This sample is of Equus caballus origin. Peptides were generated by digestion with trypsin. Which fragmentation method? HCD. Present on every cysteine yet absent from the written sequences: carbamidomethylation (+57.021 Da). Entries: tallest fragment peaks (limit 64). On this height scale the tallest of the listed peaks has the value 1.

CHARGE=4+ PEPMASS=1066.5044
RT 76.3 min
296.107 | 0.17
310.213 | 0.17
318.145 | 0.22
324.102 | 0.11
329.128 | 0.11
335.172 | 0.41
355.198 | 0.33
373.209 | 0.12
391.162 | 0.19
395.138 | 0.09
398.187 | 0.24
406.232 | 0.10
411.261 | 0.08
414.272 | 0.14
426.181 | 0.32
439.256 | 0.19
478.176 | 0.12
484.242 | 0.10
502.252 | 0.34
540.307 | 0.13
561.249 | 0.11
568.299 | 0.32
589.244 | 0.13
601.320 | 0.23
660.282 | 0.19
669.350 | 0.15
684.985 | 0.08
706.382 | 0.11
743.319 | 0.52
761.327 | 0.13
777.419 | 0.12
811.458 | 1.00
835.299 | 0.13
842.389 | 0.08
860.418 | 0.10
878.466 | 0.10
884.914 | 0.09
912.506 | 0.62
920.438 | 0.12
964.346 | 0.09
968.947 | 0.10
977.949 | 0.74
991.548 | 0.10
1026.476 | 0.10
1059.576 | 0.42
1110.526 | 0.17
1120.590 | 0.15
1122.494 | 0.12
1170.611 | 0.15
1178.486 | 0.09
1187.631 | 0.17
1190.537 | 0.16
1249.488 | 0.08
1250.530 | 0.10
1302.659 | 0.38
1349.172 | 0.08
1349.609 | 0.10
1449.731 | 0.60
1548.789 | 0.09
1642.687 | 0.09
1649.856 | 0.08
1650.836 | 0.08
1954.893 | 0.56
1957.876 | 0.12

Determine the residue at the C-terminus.
K, lysine.

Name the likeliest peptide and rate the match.
IAKTYEATLEKCCAEADPPACYATVFDQFTPLVEEPK - confident

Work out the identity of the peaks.
y3 at 373.21, y4 at 502.25, y5 at 601.32, y7 at 811.46, y7^2+ at 406.23, y8 at 912.51, y9 at 1059.58, y10 at 1187.63, y11 at 1302.66, y12 at 1449.73, y13 at 1548.79, y14 at 1649.86, b4 at 414.27, b6 at 706.38, b7 at 777.42, b8 at 878.47, b9 at 991.55, b10 at 1120.59, b15^2+ at 884.91, b16^2+ at 920.44, b17 at 1954.89, b17^2+ at 977.95, b18^2+ at 1026.48, b20^2+ at 1110.53, b21^2+ at 1190.54, y3-18 at 355.20, y4-18 at 484.24, y10-17 at 1170.61, b17-18^2+ at 968.95, b24-17^2+ at 1349.61, internal CY-28 at 296.11, internal PLV at 310.21, internal CY at 324.10, internal PAC at 329.13, internal FDQ at 391.16, internal ACY at 395.14, internal TPLV at 411.26, internal PPAC at 426.18, internal PLVE at 439.26, internal PLVEE at 568.30, internal PPACY at 589.24, internal PPACYA at 660.28

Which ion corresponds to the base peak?
The peak at m/z 811.458 is y7: the last 7 residues (PLVEEPK), charge 1+.